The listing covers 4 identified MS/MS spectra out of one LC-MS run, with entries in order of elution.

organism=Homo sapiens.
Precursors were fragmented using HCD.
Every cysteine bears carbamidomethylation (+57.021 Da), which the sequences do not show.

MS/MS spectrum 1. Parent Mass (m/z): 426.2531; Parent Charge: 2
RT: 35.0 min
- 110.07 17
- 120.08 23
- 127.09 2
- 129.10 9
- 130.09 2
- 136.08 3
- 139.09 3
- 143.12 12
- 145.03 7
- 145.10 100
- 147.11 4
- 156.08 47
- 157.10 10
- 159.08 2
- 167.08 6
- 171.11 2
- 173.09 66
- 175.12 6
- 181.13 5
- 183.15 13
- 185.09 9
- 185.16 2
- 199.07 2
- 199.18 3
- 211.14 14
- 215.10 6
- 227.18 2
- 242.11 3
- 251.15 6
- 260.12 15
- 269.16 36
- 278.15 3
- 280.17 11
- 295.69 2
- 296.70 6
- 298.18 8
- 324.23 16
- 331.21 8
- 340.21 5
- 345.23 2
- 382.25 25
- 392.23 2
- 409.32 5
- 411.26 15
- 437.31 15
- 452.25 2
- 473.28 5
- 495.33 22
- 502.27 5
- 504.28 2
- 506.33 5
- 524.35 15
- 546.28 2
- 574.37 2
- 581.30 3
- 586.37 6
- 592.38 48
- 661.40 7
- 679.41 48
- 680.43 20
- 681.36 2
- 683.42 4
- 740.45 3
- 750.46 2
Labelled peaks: 156.08 [y1 +H]; 269.16 [y2 +L]; 382.25 [y3 +I]; 495.33 [y4 +I]; 592.38 [y5 +P]; 296.70 [y5 2+]; 679.41 [y6 +S]; 340.21 [y6 2+]; 750.46 [y7 +A]; 173.09 [b2 +TA]; 260.12 [b3 +S]; 251.15 [y2-H2O]; 661.40 [y6-H2O]; 331.21 [y6-H2O 2+]; 242.11 [b3-H2O]; 452.25 [b5-H2O]; 145.10 [a2]; 157.10 [int(SP-CO)]; 159.08 [int(AS)]; 167.08 [int(SP-H2O)]; 183.15 [int(PI-CO)]; 185.09 [int(SP)]; 199.18 [int(II-CO)]; 211.14 [int(PI)]; 227.18 [int(II)]; 280.17 [int(SPI-H2O)]; 298.18 [int(SPI)]; 324.23 [int(PII)]; 411.26 [int(SPII)]; 437.31 [int(PIIL)]; 110.07 [H immonium]
Peptide matches:
  TASPIILH [0.99]
Formula: C39H66N10O11
Monoisotopic mass: 850.4913 Da
Stretches of unproven order: none

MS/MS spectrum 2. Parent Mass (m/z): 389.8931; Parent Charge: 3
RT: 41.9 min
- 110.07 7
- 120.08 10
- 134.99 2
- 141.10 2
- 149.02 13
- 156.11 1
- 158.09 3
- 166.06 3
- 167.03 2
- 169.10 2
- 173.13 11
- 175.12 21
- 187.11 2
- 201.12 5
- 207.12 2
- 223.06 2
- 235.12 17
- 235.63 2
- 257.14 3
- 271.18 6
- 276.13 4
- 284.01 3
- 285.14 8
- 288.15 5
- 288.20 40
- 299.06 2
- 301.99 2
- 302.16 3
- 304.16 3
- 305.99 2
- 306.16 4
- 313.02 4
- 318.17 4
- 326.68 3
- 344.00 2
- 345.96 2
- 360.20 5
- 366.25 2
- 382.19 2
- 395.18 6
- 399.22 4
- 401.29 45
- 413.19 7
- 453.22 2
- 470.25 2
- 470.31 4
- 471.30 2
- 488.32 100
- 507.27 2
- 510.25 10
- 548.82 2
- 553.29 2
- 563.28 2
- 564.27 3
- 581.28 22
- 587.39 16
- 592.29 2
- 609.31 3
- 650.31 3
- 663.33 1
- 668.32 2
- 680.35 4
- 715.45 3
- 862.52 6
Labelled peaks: 175.12 [y1 +R]; 288.20 [y2 +L]; 401.29 [y3 +L]; 488.32 [y4 +S]; 587.39 [y5 +V]; 715.45 [y6 +Q]; 862.52 [y7 +F]; 548.82 [y9 2+ +PH]; 169.10 [b2 +AP]; 306.16 [b3 +H]; 453.22 [b4 +F]; 581.28 [b5 +Q]; 680.35 [b6 +V]; 158.09 [y1-NH3]; 271.18 [y2-NH3]; 470.31 [y4-H2O]; 288.15 [b3-H2O]; 563.28 [b5-H2O]; 663.33 [b6-NH3]; 141.10 [a2]; 553.29 [a5]; 173.13 [int(SL-CO)]; 187.11 [int(VS)]; 201.12 [int(SL)]; 207.12 [int(PH-CO)]; 235.12 [int(PH)]; 257.14 [int(HF-CO)]; 276.13 [int(FQ)]; 285.14 [int(HF)]; 382.19 [int(PHF)]; 413.19 [int(HFQ)]; 510.25 [int(PHFQ)]; 609.31 [int(PHFQV)]; 110.07 [H immonium]; 120.08 [F immonium]
Peptide matches:
  APHFQVSLLR [0.99]
Formula: C54H86N16O13
Monoisotopic mass: 1166.6560 Da
Stretches of unproven order: none

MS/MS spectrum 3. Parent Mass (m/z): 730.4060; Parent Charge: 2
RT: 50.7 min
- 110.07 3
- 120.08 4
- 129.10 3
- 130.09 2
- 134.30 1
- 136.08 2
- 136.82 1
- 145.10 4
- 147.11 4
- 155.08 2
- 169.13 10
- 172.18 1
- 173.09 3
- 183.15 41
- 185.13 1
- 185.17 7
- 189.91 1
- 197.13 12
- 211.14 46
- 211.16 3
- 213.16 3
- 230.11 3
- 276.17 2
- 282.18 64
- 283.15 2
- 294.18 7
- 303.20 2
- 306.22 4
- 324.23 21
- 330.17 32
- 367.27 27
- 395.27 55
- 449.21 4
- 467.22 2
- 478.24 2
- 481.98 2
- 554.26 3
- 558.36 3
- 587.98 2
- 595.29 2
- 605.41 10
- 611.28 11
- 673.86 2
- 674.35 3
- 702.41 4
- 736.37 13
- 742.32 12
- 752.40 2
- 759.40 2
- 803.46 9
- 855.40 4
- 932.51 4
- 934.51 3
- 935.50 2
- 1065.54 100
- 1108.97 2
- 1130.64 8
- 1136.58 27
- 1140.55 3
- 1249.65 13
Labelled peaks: 330.17 [y3 +PVD]; 467.22 [y4 +H]; 554.26 [y5 +S]; 611.28 [y6 +G]; 742.32 [y7 +M]; 855.40 [y8 +I]; 1065.54 [y10 +PL]; 1136.58 [y11 +A]; 1249.65 [y12 +I]; 673.86 [y13 2+ +P]; 211.14 [b2 +LP]; 324.23 [b3 +I]; 395.27 [b4 +A]; 605.41 [b6 +PL]; 1130.64 [b11]; 449.21 [y4-H2O]; 306.22 [b3-H2O]; 183.15 [a2]; 367.27 [a4]; 169.13 [int(PV-CO)]; 185.13 [int(IA)]; 197.13 [int(PV)]; 282.18 [int(PIA)]; 110.07 [H immonium]
Peptide matches:
  LPIAPLIMGSHPVD [0.99]
Formula: C67H110N16O18S
Monoisotopic mass: 1458.7905 Da
Stretches of unproven order: P5-L6, P12-D14

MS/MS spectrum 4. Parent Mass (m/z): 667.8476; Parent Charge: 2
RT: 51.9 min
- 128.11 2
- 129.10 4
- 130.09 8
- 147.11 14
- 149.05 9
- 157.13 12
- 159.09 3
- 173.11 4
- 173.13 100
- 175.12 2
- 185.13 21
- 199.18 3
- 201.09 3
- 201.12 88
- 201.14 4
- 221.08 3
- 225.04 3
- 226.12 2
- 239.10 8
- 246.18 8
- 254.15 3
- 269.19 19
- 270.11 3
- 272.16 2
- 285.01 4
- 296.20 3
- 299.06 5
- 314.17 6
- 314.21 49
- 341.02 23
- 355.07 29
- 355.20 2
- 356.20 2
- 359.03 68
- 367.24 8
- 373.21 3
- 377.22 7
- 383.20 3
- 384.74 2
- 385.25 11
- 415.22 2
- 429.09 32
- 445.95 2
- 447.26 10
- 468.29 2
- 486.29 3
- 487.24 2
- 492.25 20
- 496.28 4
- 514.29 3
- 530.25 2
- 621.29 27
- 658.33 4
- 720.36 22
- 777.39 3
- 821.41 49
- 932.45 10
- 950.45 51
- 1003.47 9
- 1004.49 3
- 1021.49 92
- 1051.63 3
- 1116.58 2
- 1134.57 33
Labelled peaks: 147.11 [y1 +K]; 246.18 [y2 +V]; 377.22 [y3 +M]; 492.25 [y4 +D]; 621.29 [y5 +E]; 720.36 [y6 +V]; 821.41 [y7 +T]; 950.45 [y8 +E]; 1021.49 [y9 +A]; 1134.57 [y10 +I]; 201.12 [b2 +SL]; 314.21 [b3 +I]; 385.25 [b4 +A]; 514.29 [b5 +E]; 129.10 [y1-H2O]; 130.09 [y1-NH3]; 932.45 [y8-H2O]; 1003.47 [y9-H2O]; 296.20 [b3-H2O]; 367.24 [b4-H2O]; 496.28 [b5-H2O]; 173.13 [a2]; 486.29 [a5]; 157.13 [int(IA-CO)]; 185.13 [int(IA)]; 201.09 [int(AE)]; 314.17 [int(IAE)]; 415.22 [int(IAET)]
Peptide matches:
  SLIAETVEDMVK [0.99]
Formula: C57H99N13O21S
Monoisotopic mass: 1333.6799 Da
Stretches of unproven order: S1-L2